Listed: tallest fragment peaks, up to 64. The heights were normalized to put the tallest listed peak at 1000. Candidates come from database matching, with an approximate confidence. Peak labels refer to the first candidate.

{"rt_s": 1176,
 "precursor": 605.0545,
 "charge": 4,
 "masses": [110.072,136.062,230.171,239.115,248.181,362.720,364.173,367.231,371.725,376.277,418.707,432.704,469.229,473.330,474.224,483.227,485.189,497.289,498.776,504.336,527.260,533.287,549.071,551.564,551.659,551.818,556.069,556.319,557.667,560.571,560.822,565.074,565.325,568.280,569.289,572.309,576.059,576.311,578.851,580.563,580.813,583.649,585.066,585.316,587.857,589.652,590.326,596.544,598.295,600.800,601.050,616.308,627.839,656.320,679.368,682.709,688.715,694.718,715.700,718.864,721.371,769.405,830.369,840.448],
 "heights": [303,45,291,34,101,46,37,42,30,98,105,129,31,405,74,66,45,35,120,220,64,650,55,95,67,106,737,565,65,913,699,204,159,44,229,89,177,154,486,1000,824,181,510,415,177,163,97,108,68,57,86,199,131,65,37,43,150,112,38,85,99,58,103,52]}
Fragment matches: 110.072 (imm. H) | 230.171 (whole tag) | 367.231 (b_1) | 376.277 (y_1) | 473.330 (y_2) | 498.776 (b_7^2+) | 533.287 (b_8-H3PO4^2+) | 569.289 (b_3) | 578.851 (y_6-H3PO4^2+) | 580.563 (parent-H3PO4^4+) | 580.813 (parent-H3PO4^4+ isotope) | 600.800 (parent-NH3^4+) | 601.050 (parent-NH3^4+ isotope) | 627.839 (y_6^2+) | 656.320 (b_4) | 769.405 (b_5) | 840.448 (b_6)
Proposed peptide: (tmt)-HSDSIARS(ph)PC(cam)K(tmt)S(ph)PK(tmt)
Match probability: 99%
Also possible: none
Modifications: a TMT 6/10/11-plex tag on the N-terminus, phosphorylation on S8, carbamidomethylation on C10, a TMT 6/10/11-plex tag on K11, phosphorylation on S12 and a TMT 6/10/11-plex tag on K14; Calculated mass: 2416.1944 Da; Explained intensity: 39%; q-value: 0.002; From protein: Serine/arginine-rich splicing factor 12 (SRSF12, Q8WXF0); Protein positions: 216-229

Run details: The sample comes from Homo sapiens. The study compares two structurally related multi-kinase inhibitors, foretinib and cabozantinib, in lung cancer cells to explain their different anticancer activity. This dataset holds IMAC phosphoproteomics of H1155 cells treated with either drug or DMSO in duplicate, with all six samples combined in one TMT 6-plex pool and split into fractions. Recorded for this sample: strain: NCI-H1155; material: cells; health: lung cancer cell line; dose: 1 µM; time: 3 h; extract: IMAC phosphopeptide enrichment; tmt channels: DMSO vehicle, foretinib, cabozantinib (duplicates each). The proteins underwent trypsin digestion. Analysis was carried out on Q Exactive.